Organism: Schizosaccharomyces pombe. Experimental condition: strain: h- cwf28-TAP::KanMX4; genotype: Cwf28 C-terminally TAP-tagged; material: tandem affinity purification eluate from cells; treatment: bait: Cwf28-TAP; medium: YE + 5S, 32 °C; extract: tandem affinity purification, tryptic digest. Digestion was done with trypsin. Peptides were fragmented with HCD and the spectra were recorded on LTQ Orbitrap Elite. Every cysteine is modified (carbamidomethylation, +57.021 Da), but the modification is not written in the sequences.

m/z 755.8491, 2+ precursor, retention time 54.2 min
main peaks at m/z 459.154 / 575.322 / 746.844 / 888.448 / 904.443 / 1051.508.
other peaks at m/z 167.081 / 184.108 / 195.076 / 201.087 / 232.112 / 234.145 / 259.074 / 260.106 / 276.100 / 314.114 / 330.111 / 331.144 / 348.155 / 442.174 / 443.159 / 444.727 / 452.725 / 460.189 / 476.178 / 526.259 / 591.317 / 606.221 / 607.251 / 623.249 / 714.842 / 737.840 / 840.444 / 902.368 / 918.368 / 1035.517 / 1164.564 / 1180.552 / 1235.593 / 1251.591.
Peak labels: 234.145: y2 +SK; 591.317: y5 +PM(+15.99)L; 904.443: y8 +PTD; 452.725: y8++; 1051.508: y9 +F; 526.259: y9++; 1180.552: y10 +E; 1251.591: y11 +A; 260.106: b2 +QM; 331.144: b3 +A; 460.189: b4 +E; 607.251: b5 +F; 840.444: y8-CH4SO; 314.114: b3-NH3; 442.174: b4-H2O; 443.159: b4-NH3; 902.368: b8-H2O; 232.112: a2; 746.844: p-H2O++; 201.087: internal AE; 348.155: internal AEF
Potential peptides:
#1 QMAEFPTDPM(+15.99)LSK [90%]
#2 QM(+15.99)AEFPTDPMLSK [10%]
Explained intensity: 58%